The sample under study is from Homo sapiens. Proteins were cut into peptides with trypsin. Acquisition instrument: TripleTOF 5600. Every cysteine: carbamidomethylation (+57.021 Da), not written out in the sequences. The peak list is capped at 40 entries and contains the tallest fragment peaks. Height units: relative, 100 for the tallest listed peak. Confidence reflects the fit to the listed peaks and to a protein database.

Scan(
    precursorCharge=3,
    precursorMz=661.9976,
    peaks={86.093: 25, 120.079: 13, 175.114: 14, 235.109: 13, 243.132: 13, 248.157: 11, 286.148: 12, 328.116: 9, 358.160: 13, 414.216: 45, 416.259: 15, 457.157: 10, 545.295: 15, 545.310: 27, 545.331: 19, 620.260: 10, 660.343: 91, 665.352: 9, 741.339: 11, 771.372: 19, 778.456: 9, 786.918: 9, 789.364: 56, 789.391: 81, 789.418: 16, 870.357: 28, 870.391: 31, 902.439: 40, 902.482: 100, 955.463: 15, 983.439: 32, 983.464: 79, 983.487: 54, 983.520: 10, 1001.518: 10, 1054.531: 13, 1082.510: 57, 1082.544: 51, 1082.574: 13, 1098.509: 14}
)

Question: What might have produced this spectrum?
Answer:
1. YIHPDDELVLEDELQR (confidence 99%)

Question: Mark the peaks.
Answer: y1 +R at 175.114, y3 +LQ at 416.259, y4 +E at 545.295, y6 +ED at 789.364, y8 +VL at 1001.518, b3 +YIH at 414.216, b7 at 870.357, b8 +L at 983.439, b9 +V at 1082.510, y2-NH3 at 286.148, y8-H2O at 983.520, y15-NH3++ at 902.439, internal DEL at 358.160, internal PDDE at 457.157

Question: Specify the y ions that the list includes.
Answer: y1, y3, y4, y6 and y8.

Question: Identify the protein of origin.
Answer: DNA polymerase delta subunit 2 (POLD2, P49005), residues 126 to 141.

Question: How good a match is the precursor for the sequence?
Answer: The error is +6.3 ppm, given a calculated m/z of 661.9935.